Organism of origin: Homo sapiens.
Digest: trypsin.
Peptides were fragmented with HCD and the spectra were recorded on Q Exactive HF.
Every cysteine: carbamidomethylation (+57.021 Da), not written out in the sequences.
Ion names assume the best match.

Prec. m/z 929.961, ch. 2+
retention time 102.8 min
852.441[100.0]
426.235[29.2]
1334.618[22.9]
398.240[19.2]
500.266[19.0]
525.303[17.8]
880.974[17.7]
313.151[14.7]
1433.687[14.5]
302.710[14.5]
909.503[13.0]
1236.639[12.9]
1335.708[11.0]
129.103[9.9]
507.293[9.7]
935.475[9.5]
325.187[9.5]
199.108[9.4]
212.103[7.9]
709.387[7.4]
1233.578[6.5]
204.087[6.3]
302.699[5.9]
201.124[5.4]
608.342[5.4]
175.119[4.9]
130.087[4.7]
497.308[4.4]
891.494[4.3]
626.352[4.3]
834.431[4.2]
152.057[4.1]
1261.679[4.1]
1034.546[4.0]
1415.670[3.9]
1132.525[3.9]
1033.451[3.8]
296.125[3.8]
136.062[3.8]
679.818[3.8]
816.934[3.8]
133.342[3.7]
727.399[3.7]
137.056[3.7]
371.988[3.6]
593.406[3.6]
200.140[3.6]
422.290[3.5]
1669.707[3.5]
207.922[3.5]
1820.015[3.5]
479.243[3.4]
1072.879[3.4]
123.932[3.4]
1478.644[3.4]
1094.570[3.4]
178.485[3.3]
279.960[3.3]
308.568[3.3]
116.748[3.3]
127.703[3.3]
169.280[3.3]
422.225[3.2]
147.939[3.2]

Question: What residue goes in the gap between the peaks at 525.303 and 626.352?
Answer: Observed 101.049, residue mass 101.048, matched to threonine (T).

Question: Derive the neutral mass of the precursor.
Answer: 1857.907 Da = 2 × (m/z − 1.00728).

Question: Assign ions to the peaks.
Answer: 175.119 -> y1, 500.266 -> y4, 852.441 -> y8, 1033.451 -> y9, 1132.525 -> y10, 1233.578 -> y11, 1334.618 -> y12, 1433.687 -> y13, 199.108 -> b2, 313.151 -> b3, 426.235 -> b4, 525.303 -> b5, 626.352 -> b6, 727.399 -> b7, 834.431 -> y8-H2O, 935.475 -> y9-H3PO4, 1034.546 -> y10-H3PO4, 1236.639 -> y12-H3PO4, 1335.708 -> y13-H3PO4, 1415.670 -> y13-H2O, 296.125 -> b3-NH3, 507.293 -> b5-H2O, 608.342 -> b6-H2O, 709.387 -> b7-H2O, 909.503 -> b9-H3PO4, 1261.679 -> b13-H3PO4, 398.240 -> a4, 497.308 -> a5, 880.974 -> parent-H3PO4²⁺, 201.124 -> internal VT, 212.103 -> internal PN, 325.187 -> internal PNI

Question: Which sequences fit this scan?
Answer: TPNIVTTVT[+79.9663]PPGTPPMR [0.98]

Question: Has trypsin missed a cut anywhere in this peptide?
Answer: Zero.

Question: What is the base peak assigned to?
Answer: Identity of m/z 852.441: y8 - the last 8 residues (PPGTPPMR), charge 1+.